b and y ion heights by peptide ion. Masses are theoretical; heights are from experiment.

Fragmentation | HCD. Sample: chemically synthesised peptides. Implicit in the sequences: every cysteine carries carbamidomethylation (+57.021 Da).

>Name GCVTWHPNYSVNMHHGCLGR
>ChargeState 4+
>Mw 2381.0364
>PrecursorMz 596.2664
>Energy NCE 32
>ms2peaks
175.119,0.068 (y(1))
218.059,0.444 (b(2))
232.140,0.013 (y(2))
317.128,0.021 (b(3))
350.171,0.111 (y(6)++)
418.701,0.051 (y(7)++)
541.243,0.050 (y(9)++)
547.917,0.084 (y(14)+++)
562.277,0.260 (y(5))
590.777,0.027 (y(10)++)
593.604,0.286 (y(15)+++)
634.293,0.069 (y(11)++)
655.630,0.074 (y(16)+++)
689.313,0.285 (y(17)+++)
699.336,0.271 (y(6))
715.824,0.108 (y(12)++)
722.335,0.374 (y(18)+++)
741.314,0.024 (b(6))
772.846,0.099 (y(13)++)
821.372,1.000 (y(14)++)
836.394,0.115 (y(7))
889.902,0.067 (y(15)++)
967.435,0.048 (y(8))
1081.478,0.086 (y(9))

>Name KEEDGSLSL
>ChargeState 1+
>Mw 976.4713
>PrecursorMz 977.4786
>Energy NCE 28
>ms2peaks
258.145,0.055 (b(2))
332.218,0.044 (y(3))
387.187,0.139 (b(3))
502.214,0.919 (b(4))
559.236,0.096 (b(5))
591.298,0.051 (y(6))
646.268,0.376 (b(6))
759.352,1.000 (b(7))
846.384,0.528 (b(8))

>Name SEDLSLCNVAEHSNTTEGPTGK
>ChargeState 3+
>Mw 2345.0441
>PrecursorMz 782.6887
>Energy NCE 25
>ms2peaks
204.134,0.019 (y(2))
217.082,0.169 (b(2))
332.109,0.289 (b(3))
445.193,0.035 (b(4))
532.225,0.033 (b(5))
629.289,0.026 (y(12)++)
664.807,0.095 (y(13)++)
771.363,0.142 (y(15)++)
851.378,0.426 (y(16)++)
907.921,0.401 (y(17)++)
951.437,1.000 (y(18)++)
991.469,0.025 (y(10))
1007.979,0.241 (y(19)++)
1065.492,0.551 (y(20)++)

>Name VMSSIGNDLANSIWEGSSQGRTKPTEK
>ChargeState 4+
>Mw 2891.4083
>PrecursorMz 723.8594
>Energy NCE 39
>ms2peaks
147.113,0.691 (y(1))
231.116,0.595 (b(2))
276.155,0.189 (y(2))
318.148,0.181 (b(3))
377.203,0.182 (y(3))
474.256,0.968 (y(4))
518.264,0.113 (b(5))
566.309,0.120 (y(10)++)
575.286,0.067 (b(6))
609.826,0.116 (y(11)++)
638.336,0.755 (y(12)++)
689.329,0.059 (b(7))
702.857,0.694 (y(13)++)
795.897,1.000 (y(14)++)
804.356,0.218 (b(8))
852.439,0.192 (y(15)++)
895.955,0.223 (y(16)++)
916.521,0.116 (y(8))
988.477,0.194 (b(10))
988.495,0.194 (y(18)++)
1258.614,0.087 (b(24)++)
1275.665,0.322 (y(12))
1404.708,0.172 (y(13))
1590.787,0.150 (y(14))

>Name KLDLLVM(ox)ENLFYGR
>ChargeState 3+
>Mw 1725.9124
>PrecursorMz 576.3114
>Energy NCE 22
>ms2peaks
175.119,0.014 (y(1))
198.106,0.005 (y(3)++)
232.140,0.127 (y(2))
242.186,0.019 (b(2))
271.640,0.087 (y(4)++)
292.194,0.004 (b(5)++)
328.182,0.046 (y(5)++)
341.729,0.045 (b(6)++)
357.213,0.030 (b(3))
385.203,0.027 (y(6)++)
395.204,0.542 (y(3))
415.246,0.214 (b(7)++)
449.725,0.026 (y(7)++)
470.297,0.097 (b(4))
479.768,0.059 (b(8)++)
523.242,0.202 (y(8)++)
536.789,0.249 (b(9)++)
542.272,1.000 (y(4))
572.776,0.111 (y(9)++)
583.381,0.357 (b(5))
593.331,0.445 (b(10)++)
629.318,0.027 (y(10)++)
655.356,0.316 (y(5))
666.865,0.033 (b(11)++)
682.450,0.537 (b(6))
685.860,0.007 (y(11)++)
748.397,0.005 (b(12)++)
769.399,0.167 (y(6))
799.916,0.004 (y(13)++)
829.485,0.126 (b(7))
898.442,0.203 (y(7))
958.528,0.065 (b(8))
1045.477,0.054 (y(8))
1072.571,0.216 (b(9))
1185.655,0.075 (b(10))
1332.723,0.007 (b(11))

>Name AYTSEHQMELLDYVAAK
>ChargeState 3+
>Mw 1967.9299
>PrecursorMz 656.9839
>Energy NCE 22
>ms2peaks
147.113,0.049 (y(1))
235.108,0.174 (b(2))
289.187,0.032 (y(3))
539.219,0.123 (b(9)++)
551.319,0.030 (y(5))
595.761,0.148 (b(10)++)
652.303,0.045 (b(11)++)
666.346,0.271 (y(6))
779.430,0.195 (y(7))
817.398,0.272 (y(14)++)
867.922,1.000 (y(15)++)
892.514,0.112 (y(8))
1077.431,0.096 (b(9))

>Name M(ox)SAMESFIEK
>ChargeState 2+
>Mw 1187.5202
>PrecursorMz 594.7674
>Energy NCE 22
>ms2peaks
147.113,0.303 (y(1))
235.075,1.000 (b(2))
276.155,0.211 (y(2))
306.112,0.541 (b(3))
389.239,0.110 (y(3))
437.152,0.170 (b(4))
442.215,0.062 (y(7)++)
536.308,0.092 (y(4))
566.195,0.088 (b(5))
623.340,0.423 (y(5))
653.227,0.022 (b(6))
752.383,0.633 (y(6))
800.295,0.037 (b(7))
883.423,0.999 (y(7))
913.379,0.060 (b(8))
954.460,0.809 (y(8))
1041.492,0.323 (y(9))

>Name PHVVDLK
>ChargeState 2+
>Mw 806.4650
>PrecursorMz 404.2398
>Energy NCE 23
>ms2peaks
147.113,0.199 (y(1))
235.119,0.352 (b(2))
260.197,1.000 (y(2))
334.187,0.099 (b(3))
355.713,0.385 (y(6)++)
375.224,0.060 (y(3))
433.256,0.042 (b(4))
474.292,0.048 (y(4))
548.283,0.733 (b(5))
573.361,0.350 (y(5))
661.367,0.047 (b(6))
710.420,0.136 (y(6))

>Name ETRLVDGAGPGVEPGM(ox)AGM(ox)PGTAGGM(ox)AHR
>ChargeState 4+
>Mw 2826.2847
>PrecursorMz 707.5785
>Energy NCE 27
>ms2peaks
175.119,0.048 (y(1))
312.178,0.021 (y(2))
322.650,0.019 (y(6)++)
358.169,0.035 (y(7)++)
387.199,0.011 (b(3))
421.722,0.014 (b(8)++)
450.233,0.027 (b(9)++)
485.730,0.139 (y(10)++)
498.759,0.021 (b(10)++)
516.224,0.319 (y(16)+++)
527.270,0.154 (b(11)++)
559.238,0.010 (y(17)+++)
559.247,0.010 (y(11)++)
576.804,0.079 (b(12)++)
587.272,0.021 (y(5))
587.758,0.030 (y(12)++)
599.351,0.036 (b(5))
623.277,0.032 (y(13)++)
641.325,0.054 (b(13)++)
643.619,0.074 (y(20)+++)
644.293,0.133 (y(6))
662.626,0.026 (y(21)+++)
696.794,0.019 (y(14)++)
714.378,0.102 (b(6))
715.330,0.074 (y(7))
725.305,0.049 (y(15)++)
773.832,1.000 (y(16)++)
816.378,0.044 (y(8))
838.353,0.115 (y(17)++)
842.437,0.203 (b(8))
855.909,0.013 (b(18)++)
873.400,0.021 (y(9))
887.887,0.028 (y(18)++)
899.458,0.393 (b(9))
916.398,0.046 (y(19)++)
964.924,0.049 (y(20)++)
970.452,0.157 (y(10))
1053.532,0.156 (b(11))
1152.601,0.065 (b(12))
1174.509,0.014 (y(12))
1281.643,0.159 (b(13))

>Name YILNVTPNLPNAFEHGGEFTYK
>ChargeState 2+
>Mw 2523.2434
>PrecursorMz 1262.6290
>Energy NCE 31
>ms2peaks
147.113,0.042 (y(1))
277.155,0.913 (b(2))
310.176,0.117 (y(2))
390.239,0.305 (b(3))
411.224,0.203 (y(3))
504.282,0.482 (b(4))
603.350,0.503 (b(5))
704.398,0.328 (b(6))
744.356,0.100 (y(6))
748.844,0.139 (y(13)++)
801.378,0.355 (y(7))
805.386,0.089 (y(14)++)
910.934,0.487 (y(16)++)
938.437,0.393 (y(8))
961.458,0.171 (y(17)++)
1028.578,0.079 (b(9))
1067.479,0.263 (y(9))
1068.013,0.076 (y(19)++)
1124.555,0.105 (y(20)++)
1214.548,0.168 (y(10))
1285.585,0.101 (y(11))
1399.628,0.055 (y(12))
1496.680,0.961 (y(13))
1609.765,0.115 (y(14))
1723.807,0.104 (y(15))
1820.860,1.000 (y(16))
1921.908,0.292 (y(17))